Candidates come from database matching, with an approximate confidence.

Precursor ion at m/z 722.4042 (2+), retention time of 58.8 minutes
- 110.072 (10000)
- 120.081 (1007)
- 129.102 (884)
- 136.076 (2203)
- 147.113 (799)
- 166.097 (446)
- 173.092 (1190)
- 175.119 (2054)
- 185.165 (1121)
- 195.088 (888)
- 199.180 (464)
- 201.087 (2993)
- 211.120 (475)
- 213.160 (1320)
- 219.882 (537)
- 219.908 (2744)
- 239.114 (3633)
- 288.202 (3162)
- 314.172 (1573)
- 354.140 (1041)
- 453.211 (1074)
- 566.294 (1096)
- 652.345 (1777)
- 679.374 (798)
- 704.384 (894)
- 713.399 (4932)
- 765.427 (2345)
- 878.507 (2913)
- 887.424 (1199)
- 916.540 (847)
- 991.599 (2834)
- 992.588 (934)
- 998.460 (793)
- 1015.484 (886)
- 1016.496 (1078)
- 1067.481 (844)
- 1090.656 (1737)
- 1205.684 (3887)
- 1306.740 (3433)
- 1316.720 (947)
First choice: HTDVLILSQYVR (0.99)
Explained intensity: 66% | Bonds covered: 8 of 11 | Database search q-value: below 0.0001
Peak assignments: 110.072 [immonium H] | 136.076 [immonium Y] | 175.119 [y1] | 185.165 [int. VL-CO] | 211.120 [a2] | 213.160 [int. VL] | 239.114 [b2] | 354.140 [b3] | 453.211 [b4] | 566.294 [b5] | 652.345 [y5] | 679.374 [b6] | 713.399 [prec-H2O^2+] | 765.427 [y6] | 878.507 [y7] | 991.599 [y8] | 1090.656 [y9] | 1205.684 [y10] | 1306.740 [y11]

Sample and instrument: Source organism: Drosophila melanogaster. Sample details: material: flight muscle. Proteolytic enzyme: trypsin. The measurements used Q Exactive HF as the mass spectrometer and HCD for fragmentation.